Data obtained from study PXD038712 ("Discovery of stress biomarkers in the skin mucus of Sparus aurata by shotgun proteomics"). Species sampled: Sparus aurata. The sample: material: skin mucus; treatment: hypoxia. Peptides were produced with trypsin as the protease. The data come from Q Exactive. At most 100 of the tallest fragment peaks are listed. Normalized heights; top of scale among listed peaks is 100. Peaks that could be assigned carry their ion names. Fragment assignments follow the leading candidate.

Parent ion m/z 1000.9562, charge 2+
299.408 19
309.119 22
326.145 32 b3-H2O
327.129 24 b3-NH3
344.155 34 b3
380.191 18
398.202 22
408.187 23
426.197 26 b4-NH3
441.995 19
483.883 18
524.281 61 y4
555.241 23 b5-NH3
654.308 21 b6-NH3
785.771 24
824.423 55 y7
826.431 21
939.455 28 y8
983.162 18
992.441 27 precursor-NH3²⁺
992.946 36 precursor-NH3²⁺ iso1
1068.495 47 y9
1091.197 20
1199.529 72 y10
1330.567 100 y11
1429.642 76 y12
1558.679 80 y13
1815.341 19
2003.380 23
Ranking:
#1 QNTVEVMMEDKGDSVYR (confidence 0.99)
Modifications: none
Theoretical neutral mass: 1999.8979 Da
Intensity explained: 74%
Backbone bonds with an ion: 9 of 16
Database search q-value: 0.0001
Protein match: Filamin B (FLNB, A0A671XTP3)
Location: 408-424
Species: Sparus aurata
Order taken from the database: Q1-T3, K11-D13, S14-R17